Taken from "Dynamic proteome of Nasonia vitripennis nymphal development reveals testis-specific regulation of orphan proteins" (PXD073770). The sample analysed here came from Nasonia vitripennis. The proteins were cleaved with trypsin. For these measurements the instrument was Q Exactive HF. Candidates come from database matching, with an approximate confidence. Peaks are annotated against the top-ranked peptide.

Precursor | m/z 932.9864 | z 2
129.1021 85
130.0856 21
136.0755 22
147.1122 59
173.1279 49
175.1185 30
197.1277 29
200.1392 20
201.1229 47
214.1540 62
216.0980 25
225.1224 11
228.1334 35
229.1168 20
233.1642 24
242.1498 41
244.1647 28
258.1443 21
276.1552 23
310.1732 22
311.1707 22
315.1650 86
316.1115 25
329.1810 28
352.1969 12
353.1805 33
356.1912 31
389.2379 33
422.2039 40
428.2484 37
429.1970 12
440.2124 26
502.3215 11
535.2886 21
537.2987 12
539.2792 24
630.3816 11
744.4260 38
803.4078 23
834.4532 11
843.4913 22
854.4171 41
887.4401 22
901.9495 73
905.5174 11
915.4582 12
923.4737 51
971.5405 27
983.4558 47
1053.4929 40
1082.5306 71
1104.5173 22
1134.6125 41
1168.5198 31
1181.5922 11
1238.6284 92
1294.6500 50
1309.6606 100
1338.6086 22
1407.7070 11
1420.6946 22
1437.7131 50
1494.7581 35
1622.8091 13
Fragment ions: 147.1122 y1 +K, 310.1732 y2 +Y, 537.2987 y4 +NI, 854.4171 y7 +STE, 983.4558 y8 +E, 1082.5306 y9 +V, 1181.5922 y10 +V, 1238.6284 y11 +G, 1309.6606 y12 +A, 1437.7131 y13 +Q, 201.1229 b2 +SL, 315.1650 b3 +N, 428.2484 b4 +L, 129.1021 y1-H2O, 130.0856 y1-NH3, 1420.6946 y13-NH3, 539.2792 b5-NH3, 173.1279 a2, 228.1334 int(AGV), 356.1912 int(NLQ), 136.0755 imm. Y
Assignment: SLNLQAGVVESTENIYK, secure, 99%
PTMs: none
Formula: C81H133N21O29
Mass error: +0.2 ppm
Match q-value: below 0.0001
Precursor neutral mass: 1863.958 Da
Apparently also in the isolation window: QIQSLC(cam)YQVNQIIEK (2+), giving 242.1498 b2, 276.1552 y2, 389.2379 y3, 502.3215 y4, 630.3816 y5, 744.4260 y6, 843.4913 y7, 971.5405 y8, 1134.6125 y9, 1494.7581 y12, 1622.8091 y13